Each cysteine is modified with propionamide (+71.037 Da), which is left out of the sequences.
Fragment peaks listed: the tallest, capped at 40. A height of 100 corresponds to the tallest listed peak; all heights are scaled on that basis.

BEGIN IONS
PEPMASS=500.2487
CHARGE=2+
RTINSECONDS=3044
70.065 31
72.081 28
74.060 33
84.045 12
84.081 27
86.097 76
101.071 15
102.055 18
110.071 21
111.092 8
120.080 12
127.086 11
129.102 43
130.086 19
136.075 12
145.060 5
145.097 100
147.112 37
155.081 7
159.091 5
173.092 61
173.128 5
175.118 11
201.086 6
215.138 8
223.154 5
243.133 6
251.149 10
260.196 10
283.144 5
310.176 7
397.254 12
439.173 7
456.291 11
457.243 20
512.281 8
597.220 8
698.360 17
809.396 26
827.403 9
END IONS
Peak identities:
  74.060 a1
  84.045 Imm-E-H2O
  84.081 Imm-K-NH3
  86.097 Imm-L/I
  102.055 Imm-E
  110.071 Imm-H
  129.102 y1-H2O
  130.086 y1-NH3
  145.097 a2
  147.112 y1
  155.081 b2-H2O
  159.091 Imm-W
  173.092 b2
  201.086 internal AE
  223.154 internal HL-CO
  251.149 internal HL
  260.196 y2
  397.254 y3
  439.173 internal WDH
  512.281 y4
  698.360 y5
  809.396 y6-H2O
  827.403 y6
Best hit: TAEWDHLK
Est. probability: 99%
Alternatives: none
Calculated monoisotopic mass: 998.4821 Da | Precursor mass error: +0.7 ppm | Share of listed intensity explained: 74% | Bond coverage: 6 of 7 | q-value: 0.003 | Protein: Neutral alpha-glucosidase AB (GANAB, Q14697) | Specificity: one end was not made by the enzyme

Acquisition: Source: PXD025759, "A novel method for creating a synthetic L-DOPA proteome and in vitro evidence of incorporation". Origin (species): Homo sapiens. Sample conditions: strain: SH-SY5Y; material: cell lysate tryptic digest (pooled, untreated cells); treatment: tyrosinase conversion; dose: tyrosinase:peptide 1:1. Peptides were generated by digestion with trypsin. The instrument in this experiment was Q Exactive.